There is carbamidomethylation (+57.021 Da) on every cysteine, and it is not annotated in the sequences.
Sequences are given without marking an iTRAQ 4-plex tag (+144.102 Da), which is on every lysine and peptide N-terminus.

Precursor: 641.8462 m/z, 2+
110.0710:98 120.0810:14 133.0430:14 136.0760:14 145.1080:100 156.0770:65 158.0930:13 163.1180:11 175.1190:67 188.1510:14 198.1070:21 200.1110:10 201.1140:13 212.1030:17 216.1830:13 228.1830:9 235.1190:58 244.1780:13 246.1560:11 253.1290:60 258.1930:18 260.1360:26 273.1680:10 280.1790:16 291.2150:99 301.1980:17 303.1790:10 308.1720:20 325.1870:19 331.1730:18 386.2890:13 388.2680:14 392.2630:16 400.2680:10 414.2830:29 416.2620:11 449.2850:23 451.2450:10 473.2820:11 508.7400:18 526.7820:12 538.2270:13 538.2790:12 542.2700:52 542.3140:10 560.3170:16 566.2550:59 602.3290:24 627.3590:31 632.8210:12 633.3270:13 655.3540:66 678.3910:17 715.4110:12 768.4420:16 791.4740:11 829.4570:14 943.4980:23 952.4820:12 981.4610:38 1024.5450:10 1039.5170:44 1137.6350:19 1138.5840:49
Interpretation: VTAGELGGNHLA
Match confidence: 80%
Observed mass: 1281.678 Da
Peak labels:
110.0710 98 immonium H
120.0810 14 none
133.0430 14 none
136.0760 14 none
145.1080 100 intact tag
156.0770 65 none
158.0930 13 none
163.1180 11 none
175.1190 67 none
188.1510 14 none
198.1070 21 none
200.1110 10 none
201.1140 13 none
212.1030 17 none
216.1830 13 a1
228.1830 9 none
235.1190 58 none
244.1780 13 b1
246.1560 11 none
253.1290 60 none
258.1930 18 none
260.1360 26 none
273.1680 10 none
280.1790 16 none
291.2150 99 none
301.1980 17 none
303.1790 10 none
308.1720 20 none
325.1870 19 none
331.1730 18 none
386.2890 13 none
388.2680 14 a3
392.2630 16 none
400.2680 10 none
414.2830 29 none
416.2620 11 b3
449.2850 23 none
451.2450 10 none
473.2820 11 b4
508.7400 18 none
526.7820 12 none
538.2270 13 none
538.2790 12 none
542.2700 52 none
542.3140 10 none
560.3170 16 none
566.2550 59 none
602.3290 24 b5
627.3590 31 none
632.8210 12 none
633.3270 13 none
655.3540 66 none
678.3910 17 none
715.4110 12 b6
768.4420 16 none
791.4740 11 none
829.4570 14 b8
943.4980 23 b9
952.4820 12 none
981.4610 38 none
1024.5450 10 none
1039.5170 44 y11
1137.6350 19 none
1138.5840 49 none

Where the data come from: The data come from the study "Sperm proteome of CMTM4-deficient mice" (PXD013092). Biological source: Mus musculus. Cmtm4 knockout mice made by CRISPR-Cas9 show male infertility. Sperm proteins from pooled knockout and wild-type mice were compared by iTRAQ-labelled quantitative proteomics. Recorded for this sample: material: sperm; itraq mix: Cmtm4 knockout and wild type. Protease used: trypsin. Acquisition instrument: Q Exactive.